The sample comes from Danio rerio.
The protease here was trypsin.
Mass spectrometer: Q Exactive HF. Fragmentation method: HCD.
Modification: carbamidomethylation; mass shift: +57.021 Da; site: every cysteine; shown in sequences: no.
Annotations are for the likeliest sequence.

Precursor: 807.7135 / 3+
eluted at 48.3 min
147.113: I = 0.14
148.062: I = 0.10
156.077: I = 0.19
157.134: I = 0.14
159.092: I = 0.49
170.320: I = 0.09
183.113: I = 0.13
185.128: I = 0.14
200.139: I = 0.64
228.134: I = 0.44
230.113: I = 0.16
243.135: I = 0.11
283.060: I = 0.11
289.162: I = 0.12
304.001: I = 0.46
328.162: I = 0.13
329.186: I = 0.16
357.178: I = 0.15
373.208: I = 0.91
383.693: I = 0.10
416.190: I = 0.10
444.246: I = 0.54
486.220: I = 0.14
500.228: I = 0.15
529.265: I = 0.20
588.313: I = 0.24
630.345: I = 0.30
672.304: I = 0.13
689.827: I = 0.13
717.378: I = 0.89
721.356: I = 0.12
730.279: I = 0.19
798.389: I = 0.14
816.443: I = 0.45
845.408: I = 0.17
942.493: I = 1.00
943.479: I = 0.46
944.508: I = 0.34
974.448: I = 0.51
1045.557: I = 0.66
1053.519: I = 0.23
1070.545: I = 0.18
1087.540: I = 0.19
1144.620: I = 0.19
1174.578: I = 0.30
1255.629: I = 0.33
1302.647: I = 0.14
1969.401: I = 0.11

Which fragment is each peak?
[(147.11, "y1"), (373.21, "y3"), (444.25, "y4"), (630.35, "y6"), (717.38, "y7"), (816.44, "y8"), (944.51, "y9"), (1045.56, "y10"), (1144.62, "y11"), (228.13, "b2"), (357.18, "b3"), (486.22, "b4"), (200.14, "a2"), (230.11, "internal-TQ"), (243.14, "internal-IE")]

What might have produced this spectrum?
NIEEDEASSSSQVTQVSSVAPEK
Est. probability: 0.99
Other possibilities: -
Likely also present: AIEQSIEQEEGLNR [z=2] - b2 185.13, y2 289.16, b5 529.27, y5 588.31, y7 845.41, y8 974.45, y9 1087.54, y10 1174.58